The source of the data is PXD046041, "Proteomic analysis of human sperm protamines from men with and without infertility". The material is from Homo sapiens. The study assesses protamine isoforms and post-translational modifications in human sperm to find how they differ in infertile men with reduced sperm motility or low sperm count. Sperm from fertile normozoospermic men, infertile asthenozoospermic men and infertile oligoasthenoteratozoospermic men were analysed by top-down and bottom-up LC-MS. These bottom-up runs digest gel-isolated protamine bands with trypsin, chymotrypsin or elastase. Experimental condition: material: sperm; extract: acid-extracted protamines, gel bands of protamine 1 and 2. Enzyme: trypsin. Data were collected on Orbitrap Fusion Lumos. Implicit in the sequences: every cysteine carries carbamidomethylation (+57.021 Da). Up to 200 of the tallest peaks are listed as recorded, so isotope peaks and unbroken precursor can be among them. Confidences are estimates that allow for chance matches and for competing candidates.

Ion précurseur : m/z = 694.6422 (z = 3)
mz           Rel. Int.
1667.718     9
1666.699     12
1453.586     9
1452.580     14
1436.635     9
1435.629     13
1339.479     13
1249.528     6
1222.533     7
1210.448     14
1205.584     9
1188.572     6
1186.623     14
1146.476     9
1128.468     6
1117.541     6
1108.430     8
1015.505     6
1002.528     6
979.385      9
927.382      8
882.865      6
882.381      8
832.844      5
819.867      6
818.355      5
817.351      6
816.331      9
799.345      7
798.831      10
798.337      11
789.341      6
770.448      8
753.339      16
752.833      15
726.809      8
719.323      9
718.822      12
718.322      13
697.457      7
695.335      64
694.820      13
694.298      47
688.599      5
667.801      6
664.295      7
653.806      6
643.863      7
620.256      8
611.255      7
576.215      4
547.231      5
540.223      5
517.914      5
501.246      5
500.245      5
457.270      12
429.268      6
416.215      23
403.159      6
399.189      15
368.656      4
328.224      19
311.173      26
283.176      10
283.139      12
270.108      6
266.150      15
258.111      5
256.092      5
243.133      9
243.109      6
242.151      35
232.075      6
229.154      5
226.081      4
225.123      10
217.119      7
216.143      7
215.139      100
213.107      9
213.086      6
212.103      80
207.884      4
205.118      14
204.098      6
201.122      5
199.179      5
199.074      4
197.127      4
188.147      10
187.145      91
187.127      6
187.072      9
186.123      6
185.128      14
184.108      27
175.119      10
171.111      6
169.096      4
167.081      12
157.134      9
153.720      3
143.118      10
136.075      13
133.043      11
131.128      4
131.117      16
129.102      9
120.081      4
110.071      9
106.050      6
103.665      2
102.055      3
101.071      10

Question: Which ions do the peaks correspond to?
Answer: y1 at 106.05, y2 at 205.12, y4 at 416.22, b2 at 215.14, b3 at 328.22, b4 at 457.27, b9 at 1015.51, b12 2+ at 653.81, b13 at 1435.63, b13 2+ at 718.32, b14 2+ at 798.34, b15 at 1666.70, b16 2+ at 882.38, y4-NH3 at 399.19, y8-NH3 at 816.33, b2-H2O at 197.13, b14-H2O 2+ at 789.34, a2 at 187.15, a4 at 429.27, int APN at 283.14, int PNV at 311.17, E immonium at 102.06, C(cam) immonium at 133.04, a2 isotope at 188.15, b2 isotope at 216.14, b13 2+ isotope at 718.82, b13 2+ 2nd isotope at 719.32, b14 2+ isotope at 798.83, b13 isotope at 1436.64

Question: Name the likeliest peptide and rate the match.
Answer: TLLEGEESRM(ox)SGECAPNVS
Confidence in the match: secure, 99%

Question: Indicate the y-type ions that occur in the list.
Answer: y1, y2 and y4.

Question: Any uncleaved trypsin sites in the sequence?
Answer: Uncut after R9; total 1.

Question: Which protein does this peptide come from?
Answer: Keratin, type II cytoskeletal 1 (KRT1, P04264), residues 484 to 502.